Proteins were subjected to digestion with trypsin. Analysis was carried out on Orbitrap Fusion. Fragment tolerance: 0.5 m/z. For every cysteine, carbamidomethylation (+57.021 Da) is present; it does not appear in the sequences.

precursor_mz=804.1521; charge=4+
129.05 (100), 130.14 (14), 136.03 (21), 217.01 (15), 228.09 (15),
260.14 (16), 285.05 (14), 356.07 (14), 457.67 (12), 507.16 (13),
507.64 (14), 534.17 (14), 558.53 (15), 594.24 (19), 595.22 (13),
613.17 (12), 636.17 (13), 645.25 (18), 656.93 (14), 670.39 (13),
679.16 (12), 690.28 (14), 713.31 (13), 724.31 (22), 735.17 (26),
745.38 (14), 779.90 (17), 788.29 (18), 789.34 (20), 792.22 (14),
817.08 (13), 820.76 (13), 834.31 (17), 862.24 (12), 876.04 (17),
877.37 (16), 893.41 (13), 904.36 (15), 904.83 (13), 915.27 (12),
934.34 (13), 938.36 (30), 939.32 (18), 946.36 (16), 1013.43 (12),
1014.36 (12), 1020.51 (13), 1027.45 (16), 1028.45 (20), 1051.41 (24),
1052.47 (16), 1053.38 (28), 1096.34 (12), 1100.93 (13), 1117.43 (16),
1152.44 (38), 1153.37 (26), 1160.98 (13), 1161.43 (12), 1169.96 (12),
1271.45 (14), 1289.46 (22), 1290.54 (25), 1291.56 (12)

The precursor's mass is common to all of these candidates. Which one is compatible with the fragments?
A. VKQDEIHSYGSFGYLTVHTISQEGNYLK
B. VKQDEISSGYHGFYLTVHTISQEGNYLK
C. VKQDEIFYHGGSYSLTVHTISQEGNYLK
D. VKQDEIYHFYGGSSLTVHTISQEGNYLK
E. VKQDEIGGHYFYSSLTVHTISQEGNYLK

Option D.

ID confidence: 99%
Fragment annotation: 260.14 = y2+; 594.24 = y5+; 938.36 = y8+; 1051.41 = y9+; 1152.44 = y10+; 1289.46 = y11+; 645.25 = y11++; 745.38 = y13++; 946.36 = y18++; 1027.45 = y19++; 1100.93 = y20++; 1169.96 = y21++; 915.27 = y24+++; 228.09 = b2+; 356.07 = b3+; 713.31 = b6+; 1013.43 = b8+; 507.16 = b8++; 129.05 = y1-H2O+; 904.36 = b16-H2O++; 834.31 = y7-NH3+ or y22+++; 136.03 = imm. Y; 939.32 = y8+ isotope; 1052.47 = y9+ isotope; 1153.37 = y10+ isotope